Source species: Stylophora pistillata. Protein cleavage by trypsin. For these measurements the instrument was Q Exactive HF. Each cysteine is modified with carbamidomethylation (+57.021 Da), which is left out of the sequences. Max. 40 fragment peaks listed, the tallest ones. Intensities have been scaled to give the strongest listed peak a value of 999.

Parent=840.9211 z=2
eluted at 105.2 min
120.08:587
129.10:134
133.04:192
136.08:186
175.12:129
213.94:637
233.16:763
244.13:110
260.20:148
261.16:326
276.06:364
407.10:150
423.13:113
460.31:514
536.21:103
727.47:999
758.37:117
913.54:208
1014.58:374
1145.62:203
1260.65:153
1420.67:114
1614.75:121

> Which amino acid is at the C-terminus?
Residue: lysine (K).

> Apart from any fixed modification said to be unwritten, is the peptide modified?
Yes, specifically deamidation on N4.

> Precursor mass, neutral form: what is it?
The value is 1679.828 Da, the product of (m/z − 1.00728) and 2.

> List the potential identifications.
LFCN(deam)MTADPAVTVIK (very strong)

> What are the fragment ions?
y2 +IK = 260.20, y4 +TV = 460.31, y7 +PAV = 727.47, y9 +AD = 913.54, y10 +T = 1014.58, y11 +M = 1145.62, y12 +N(deam) = 1260.65, y13 +C = 1420.67, b2 +LF = 261.16, b4 +CN(deam) = 536.21, y1-H2O = 129.10, a2 = 233.16, int. CN(deam) = 276.06, int. CN(deam)M = 407.10, int. FCN(deam) = 423.13, Imm-F = 120.08, Imm-C(cam) = 133.04

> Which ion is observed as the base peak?
m/z 727.47 = y7; the last 7 residues (PAVTVIK), charge 1+.

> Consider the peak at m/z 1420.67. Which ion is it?
The peak at m/z 1420.67 belongs to y13, i.e. the last 13 residues (CNMTADPAVTVIK), charge 1+.

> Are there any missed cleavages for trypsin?
No, none.

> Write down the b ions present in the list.
b2 and b4.